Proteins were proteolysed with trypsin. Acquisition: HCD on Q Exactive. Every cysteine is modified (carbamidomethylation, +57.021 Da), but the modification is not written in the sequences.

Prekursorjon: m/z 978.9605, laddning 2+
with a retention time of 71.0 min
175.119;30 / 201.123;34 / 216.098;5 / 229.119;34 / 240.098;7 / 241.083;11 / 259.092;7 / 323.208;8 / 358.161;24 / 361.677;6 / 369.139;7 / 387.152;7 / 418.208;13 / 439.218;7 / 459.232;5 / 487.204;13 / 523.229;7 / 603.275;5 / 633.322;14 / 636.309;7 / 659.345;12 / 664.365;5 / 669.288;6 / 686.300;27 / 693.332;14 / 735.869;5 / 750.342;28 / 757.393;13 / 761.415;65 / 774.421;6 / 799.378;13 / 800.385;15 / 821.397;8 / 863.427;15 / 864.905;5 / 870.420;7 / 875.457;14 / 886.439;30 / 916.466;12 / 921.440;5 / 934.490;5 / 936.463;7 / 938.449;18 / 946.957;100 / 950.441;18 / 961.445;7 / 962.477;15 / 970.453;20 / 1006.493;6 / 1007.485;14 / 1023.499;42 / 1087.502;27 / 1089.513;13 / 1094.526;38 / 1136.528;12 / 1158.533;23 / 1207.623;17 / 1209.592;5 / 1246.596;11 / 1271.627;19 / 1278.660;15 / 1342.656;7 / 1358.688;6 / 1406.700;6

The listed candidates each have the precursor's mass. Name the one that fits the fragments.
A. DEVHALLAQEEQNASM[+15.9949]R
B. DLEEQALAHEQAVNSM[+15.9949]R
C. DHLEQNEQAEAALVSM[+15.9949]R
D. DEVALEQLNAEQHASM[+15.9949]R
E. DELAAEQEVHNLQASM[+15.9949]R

B
Count the b and y ions that match: 2 for A, 22 for B, 2 for C, 2 for D and 4 for E.

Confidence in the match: 99%
Fragment assignments:
| m/z | ion |
|---|---|
| 175.12 | y1 |
| 523.23 | y4 |
| 693.33 | y6 |
| 821.40 | y7 |
| 950.44 | y8 |
| 1087.50 | y9 |
| 1158.53 | y10 |
| 1271.63 | y11 |
| 636.31 | y11++ |
| 1342.66 | y12 |
| 735.87 | y13++ |
| 800.39 | y14++ |
| 864.91 | y15++ |
| 921.44 | y16++ |
| 229.12 | b2 |
| 358.16 | b3 |
| 487.20 | b4 |
| 686.30 | b6 |
| 799.38 | b7 |
| 870.42 | b8 |
| 1007.49 | b9 |
| 1136.53 | b10 |
| 459.23 | y4-CH4SO |
| 757.39 | y7-CH4SO |
| 886.44 | y8-CH4SO |
| 1023.50 | y9-CH4SO |
| 1207.62 | y11-CH4SO |
| 1278.66 | y12-CH4SO |
| 201.12 | a2 |
| 946.96 | parent-CH4SO++ |
| 970.45 | parent-NH3++ |
| 369.14 | internal EEQ-H2O |
| 387.15 | internal EEQ |